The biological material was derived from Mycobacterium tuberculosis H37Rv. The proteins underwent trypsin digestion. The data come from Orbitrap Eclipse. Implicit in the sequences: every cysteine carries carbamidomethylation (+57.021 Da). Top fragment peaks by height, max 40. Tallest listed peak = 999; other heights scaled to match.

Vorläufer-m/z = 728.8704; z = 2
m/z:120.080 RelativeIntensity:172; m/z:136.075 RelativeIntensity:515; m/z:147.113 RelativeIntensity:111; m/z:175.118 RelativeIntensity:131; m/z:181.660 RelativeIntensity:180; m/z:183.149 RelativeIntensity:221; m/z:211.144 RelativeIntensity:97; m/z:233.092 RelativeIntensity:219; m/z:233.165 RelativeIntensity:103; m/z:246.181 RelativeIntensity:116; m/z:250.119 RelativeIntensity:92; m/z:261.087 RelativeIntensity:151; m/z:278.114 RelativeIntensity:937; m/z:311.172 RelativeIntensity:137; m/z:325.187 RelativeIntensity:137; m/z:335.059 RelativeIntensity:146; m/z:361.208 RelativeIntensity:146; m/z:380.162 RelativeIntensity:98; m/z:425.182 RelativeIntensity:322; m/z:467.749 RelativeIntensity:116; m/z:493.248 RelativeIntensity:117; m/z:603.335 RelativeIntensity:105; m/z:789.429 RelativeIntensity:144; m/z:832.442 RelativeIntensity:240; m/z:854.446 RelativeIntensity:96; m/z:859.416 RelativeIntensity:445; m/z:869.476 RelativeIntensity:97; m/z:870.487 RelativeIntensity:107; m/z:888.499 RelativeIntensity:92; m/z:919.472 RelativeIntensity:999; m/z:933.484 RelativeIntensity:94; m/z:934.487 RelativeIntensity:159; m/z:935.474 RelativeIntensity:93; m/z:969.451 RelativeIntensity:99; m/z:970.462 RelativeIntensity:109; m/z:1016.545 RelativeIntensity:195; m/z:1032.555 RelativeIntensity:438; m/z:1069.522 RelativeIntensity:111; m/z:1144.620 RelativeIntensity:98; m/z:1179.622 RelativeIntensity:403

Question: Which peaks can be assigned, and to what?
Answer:
ion	m/z
y1	147.113
y2	246.181
y3	361.208
y5	603.335
y7	832.442
y8	919.472
y9	1032.555
y10	1179.622
b2	278.114
b3	425.182
b2-NH3	261.087
a2	250.119
imm F	120.080
imm Y	136.075

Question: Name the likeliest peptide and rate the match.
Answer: YNFLSTQLEDVK - almost certain, 99%

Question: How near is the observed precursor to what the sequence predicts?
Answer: m/z calculated: 728.8696. Resulting error: +1.2 ppm.

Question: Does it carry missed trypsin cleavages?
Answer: Zero missed sites.